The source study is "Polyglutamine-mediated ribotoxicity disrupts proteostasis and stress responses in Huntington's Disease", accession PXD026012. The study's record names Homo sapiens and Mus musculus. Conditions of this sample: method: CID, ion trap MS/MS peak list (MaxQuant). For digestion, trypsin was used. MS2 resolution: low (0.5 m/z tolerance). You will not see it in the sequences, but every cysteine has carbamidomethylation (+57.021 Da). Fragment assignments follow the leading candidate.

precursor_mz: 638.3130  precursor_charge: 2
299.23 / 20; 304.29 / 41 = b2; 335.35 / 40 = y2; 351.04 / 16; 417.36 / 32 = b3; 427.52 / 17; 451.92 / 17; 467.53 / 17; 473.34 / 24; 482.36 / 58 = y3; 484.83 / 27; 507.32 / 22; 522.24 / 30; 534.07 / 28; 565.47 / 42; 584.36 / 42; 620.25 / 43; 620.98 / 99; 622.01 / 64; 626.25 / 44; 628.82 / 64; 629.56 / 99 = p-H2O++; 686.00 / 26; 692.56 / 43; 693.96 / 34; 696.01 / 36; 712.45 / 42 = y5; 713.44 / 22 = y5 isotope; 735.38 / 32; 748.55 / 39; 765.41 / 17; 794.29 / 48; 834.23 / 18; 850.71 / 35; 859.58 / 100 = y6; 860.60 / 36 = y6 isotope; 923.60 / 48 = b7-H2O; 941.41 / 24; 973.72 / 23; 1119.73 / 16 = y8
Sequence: [Carbamyl]-LFIFETFCR
Posterior probability: 90%
Elemental formula: C60H86N14O15S
Calculated monoisotopic mass: 1274.6118 Da
Share of listed intensity explained: 35%
Bonds covered: 6 of 8
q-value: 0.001
Taxon: Homo sapiens